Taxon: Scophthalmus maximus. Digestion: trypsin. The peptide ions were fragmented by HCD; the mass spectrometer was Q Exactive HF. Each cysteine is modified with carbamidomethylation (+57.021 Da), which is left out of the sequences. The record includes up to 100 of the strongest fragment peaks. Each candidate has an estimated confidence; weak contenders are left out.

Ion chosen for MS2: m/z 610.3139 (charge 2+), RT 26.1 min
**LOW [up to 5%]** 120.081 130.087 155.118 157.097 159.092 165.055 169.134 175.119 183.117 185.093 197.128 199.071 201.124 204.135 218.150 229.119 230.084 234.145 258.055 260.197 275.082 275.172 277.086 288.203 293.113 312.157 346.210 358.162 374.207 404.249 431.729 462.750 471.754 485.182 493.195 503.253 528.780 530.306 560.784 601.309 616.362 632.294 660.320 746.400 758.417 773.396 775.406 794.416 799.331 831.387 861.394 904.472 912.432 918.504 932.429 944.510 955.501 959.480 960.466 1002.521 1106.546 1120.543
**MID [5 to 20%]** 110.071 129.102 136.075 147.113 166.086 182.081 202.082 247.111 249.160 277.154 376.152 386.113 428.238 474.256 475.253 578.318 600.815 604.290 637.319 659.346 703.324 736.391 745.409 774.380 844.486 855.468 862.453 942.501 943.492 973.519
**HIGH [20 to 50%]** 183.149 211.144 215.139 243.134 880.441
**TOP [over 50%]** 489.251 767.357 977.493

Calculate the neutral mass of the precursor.
1218.613 Da. Working: subtract the proton mass 1.00728 from the m/z, then multiply by 2.

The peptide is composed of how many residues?
Length: 11 residues.

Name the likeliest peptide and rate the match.
LEPLYEEAAGK
How sure: confident, 99%

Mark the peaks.
147.113 y1, 204.135 y2, 275.172 y3, 346.210 y4, 475.253 y5, 604.290 y6, 767.357 y7, 880.441 y8, 977.493 y9, 489.251 y9^2+, 1106.546 y10, 243.134 b2, 129.102 y1-H2O, 130.087 y1-NH3, 959.480 y9-H2O, 960.466 y9-NH3, 215.139 a2, 601.309 precursor-H2O^2+, 183.149 int. PL-CO, 211.144 int. PL, 249.160 int. LY-CO, 277.154 int. LY, 293.113 int. YE, 374.207 int. PLY, 493.195 int. YEEA, 503.253 int. EPLY, 632.294 int. PLYEE, 136.075 immonium Y
Further peaks fit a co-eluting peptide: VM(+15.99)EVEENLLK (2+, m/z 610.32): 247.111 b2, 260.197 y2, 376.152 b3, 616.362 y5, 745.409 y6, 973.519 y8